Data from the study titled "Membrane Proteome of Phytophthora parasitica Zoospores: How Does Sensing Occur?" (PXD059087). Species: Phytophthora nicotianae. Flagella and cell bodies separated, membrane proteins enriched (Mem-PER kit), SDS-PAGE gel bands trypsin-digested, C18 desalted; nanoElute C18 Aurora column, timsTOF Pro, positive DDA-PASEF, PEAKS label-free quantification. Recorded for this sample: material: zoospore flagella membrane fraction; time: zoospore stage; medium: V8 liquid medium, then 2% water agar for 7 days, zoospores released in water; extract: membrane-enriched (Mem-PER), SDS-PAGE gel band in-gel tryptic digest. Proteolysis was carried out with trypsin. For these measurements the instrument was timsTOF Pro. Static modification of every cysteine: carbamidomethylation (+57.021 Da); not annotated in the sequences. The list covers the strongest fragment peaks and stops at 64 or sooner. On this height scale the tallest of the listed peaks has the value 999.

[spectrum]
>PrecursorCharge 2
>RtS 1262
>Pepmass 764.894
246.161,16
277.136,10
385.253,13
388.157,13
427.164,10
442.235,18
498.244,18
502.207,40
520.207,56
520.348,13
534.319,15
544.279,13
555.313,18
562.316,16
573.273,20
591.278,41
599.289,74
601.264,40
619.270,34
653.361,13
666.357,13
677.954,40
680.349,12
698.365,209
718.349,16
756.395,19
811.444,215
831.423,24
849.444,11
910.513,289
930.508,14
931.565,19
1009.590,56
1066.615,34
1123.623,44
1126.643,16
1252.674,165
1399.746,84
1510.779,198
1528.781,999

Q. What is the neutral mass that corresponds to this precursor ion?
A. Computed: 1527.773 Da. Method: (m/z − 1.00728) × 2.

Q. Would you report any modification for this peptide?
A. No.

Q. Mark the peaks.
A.
- y2, 246.161
- y4, 498.244
- y5, 599.289
- y6, 698.365
- y7, 811.444
- y8, 910.513
- y9, 1009.590
- y10, 1066.615
- y11, 1123.623
- y11^2+, 562.316
- y12, 1252.674
- y13, 1399.746
- b5, 520.207
- b6, 619.270
- b7, 718.349
- b8, 831.423
- b9, 930.508
- y6-H2O, 680.349
- b3-H2O, 388.157
- b6-H2O, 601.264
- a6, 591.278
- precursor-NH3^2+, 756.395
- precursor, 1528.781

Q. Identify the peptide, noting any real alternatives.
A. EFEGGVVIVTHDAR (prob. 99%)

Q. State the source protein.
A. ABC transporter domain-containing protein (L917_08310, W2L7V0), residues 794 to 807 (not unique: other genes encoding it, 4).

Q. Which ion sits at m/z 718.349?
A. The identity of the m/z 718.349 peak is b7: the first 7 residues (EFEGGVV), charge 1+.

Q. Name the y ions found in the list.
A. y2, y4, y5, y6, y7, y8, y9, y10, y11, y12 and y13.

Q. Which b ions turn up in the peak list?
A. b5, b6, b7, b8 and b9.